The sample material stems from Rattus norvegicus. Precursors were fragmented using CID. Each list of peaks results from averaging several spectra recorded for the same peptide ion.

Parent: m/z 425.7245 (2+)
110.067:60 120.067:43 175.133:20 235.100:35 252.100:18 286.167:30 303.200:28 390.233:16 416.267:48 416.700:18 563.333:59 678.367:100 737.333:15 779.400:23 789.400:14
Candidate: ATDFIQR - confident
Mods: none | Explained intensity: 44% | Cleavages seen: 4 of 6 | Protein: Glutamate receptor ionotropic, NMDA 2A (Grin2a, Q00959) | Protein positions: 921-927 | Taxon: Rattus norvegicus | Stretches of unproven order: I5-R7
Explained peaks:
- y5, 678.367
- y4, 563.333
- y3, 416.267
- y6, 779.400